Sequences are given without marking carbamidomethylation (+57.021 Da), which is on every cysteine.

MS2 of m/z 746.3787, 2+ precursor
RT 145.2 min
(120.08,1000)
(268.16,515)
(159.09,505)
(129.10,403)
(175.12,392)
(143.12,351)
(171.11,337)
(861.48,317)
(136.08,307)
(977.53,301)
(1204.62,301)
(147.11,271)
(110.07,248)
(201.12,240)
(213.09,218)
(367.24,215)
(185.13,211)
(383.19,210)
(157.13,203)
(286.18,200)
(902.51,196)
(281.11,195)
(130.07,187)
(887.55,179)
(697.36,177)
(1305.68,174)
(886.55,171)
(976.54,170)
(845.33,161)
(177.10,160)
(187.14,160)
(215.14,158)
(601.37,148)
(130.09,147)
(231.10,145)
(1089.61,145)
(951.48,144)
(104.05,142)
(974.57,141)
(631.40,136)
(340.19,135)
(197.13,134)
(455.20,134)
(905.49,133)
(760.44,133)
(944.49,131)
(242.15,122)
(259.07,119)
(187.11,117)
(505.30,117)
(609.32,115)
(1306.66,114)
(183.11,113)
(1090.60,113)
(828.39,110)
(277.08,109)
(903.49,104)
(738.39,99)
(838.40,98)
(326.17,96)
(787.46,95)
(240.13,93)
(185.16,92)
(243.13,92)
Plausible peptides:
- WTDDLTELMLVR (99%)
Modifications: none
Molecular formula: C66H106N16O21S
Intensity explained: 19%
Protein match: Nesprin-1 (Syne1, Q6ZWR6)
Residues: 7727-7738
Taxon: Mus musculus
Peak labels:
* 104.05 = Imm-M
* 159.09 = Imm-W
* 175.12 = y1
* 631.40 = y5
* 760.44 = y6
* 861.48 = y7
* 974.57 = y8
* 1089.61 = y9
* 1204.62 = y10
* 1305.68 = y11

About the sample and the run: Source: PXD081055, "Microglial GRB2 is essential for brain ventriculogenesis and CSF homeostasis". Organism of origin: Mus musculus. Sample details: material: whole brain; genotype: microglia-specific Grb2 knockout (Cx3cr1-Cre Grb2 fl/fl); health: hydrocephalus. Enzyme: trypsin. Instrument: Q Exactive Plus (fragmentation by HCD).